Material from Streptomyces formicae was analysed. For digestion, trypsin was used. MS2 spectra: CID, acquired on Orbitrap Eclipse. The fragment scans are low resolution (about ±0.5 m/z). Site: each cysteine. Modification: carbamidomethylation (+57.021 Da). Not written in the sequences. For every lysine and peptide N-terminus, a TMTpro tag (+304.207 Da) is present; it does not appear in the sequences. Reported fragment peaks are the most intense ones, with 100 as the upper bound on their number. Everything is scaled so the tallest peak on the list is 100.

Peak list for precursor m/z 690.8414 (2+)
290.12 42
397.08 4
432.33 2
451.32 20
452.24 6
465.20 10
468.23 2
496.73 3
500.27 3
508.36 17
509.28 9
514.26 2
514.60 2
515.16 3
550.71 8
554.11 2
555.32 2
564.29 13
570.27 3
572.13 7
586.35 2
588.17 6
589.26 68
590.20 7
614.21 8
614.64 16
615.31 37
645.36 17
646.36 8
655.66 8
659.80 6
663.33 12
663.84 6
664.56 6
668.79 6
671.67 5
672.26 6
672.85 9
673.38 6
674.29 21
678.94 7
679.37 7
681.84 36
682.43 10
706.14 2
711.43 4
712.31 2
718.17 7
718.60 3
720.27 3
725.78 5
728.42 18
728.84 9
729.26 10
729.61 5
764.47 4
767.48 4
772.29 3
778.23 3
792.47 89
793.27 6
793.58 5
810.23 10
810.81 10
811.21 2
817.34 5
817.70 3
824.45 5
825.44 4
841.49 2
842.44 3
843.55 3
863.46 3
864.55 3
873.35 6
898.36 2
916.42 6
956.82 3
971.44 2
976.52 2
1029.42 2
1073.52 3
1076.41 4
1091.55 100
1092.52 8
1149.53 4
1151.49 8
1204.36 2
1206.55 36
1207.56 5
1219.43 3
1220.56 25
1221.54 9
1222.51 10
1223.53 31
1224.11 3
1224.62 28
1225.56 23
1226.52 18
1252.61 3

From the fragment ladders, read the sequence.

Precursor at m/z 690.8414 and 2+, hence neutral mass 1379.668 Da.

y series, C-terminal residue first, counted from water plus a proton (19.018):
y2 290.12: +271.10 = a gap that fits D + R (order open)
y 589.26: +299.14 = a gap that fits L/I + W (order open)
y 817.34: +228.08 = a gap that fits D + L/I, or E + V, or M + P, or N + N (order open)
y 916.42: +99.08 = V
Last y -> MH+ (whole peptide): 464.26 = C(+57.02) with the terminal +304.21

Series: b; read from: N-terminus; start: a proton (1.007):
b1 465.20: +464.19 = C(+57.02) with the terminal +304.21
b2 564.29: +99.09 = V
b3 663.33: +99.04 = V
b4 792.47: +129.14 = E
b6 976.52: +184.05 = a gap that fits A + L/I, or P + S (order open)
b7 1091.55: +115.03 = D
b8 1206.55: +115.00 = D
The gap from the last b ion to the whole peptide (MH+, less water) is 156.11, which corresponds to R

Putting the steps together: CVVE<gap 184.05>DDR. This is not a full sequence.

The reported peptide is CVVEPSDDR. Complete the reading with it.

184.05 Da is PS, whose residues add up to 184.085.
Total: 1379.668 Da calculated, 1379.668 Da from the precursor.

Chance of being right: 99%
Fragment matches:
y2	290.12
b1	465.20
b2	564.29
y5	589.26
y5 isotope	590.20
b3-H2O	645.36
b3	663.33
prec-H2O 2+	681.84
b4	792.47
b4 isotope	793.27
y7	817.34
y8-H2O	898.36
y8	916.42
b6	976.52
b7-H2O	1073.52
b7	1091.55
b7 isotope	1092.52
b8	1206.55
b8 isotope	1207.56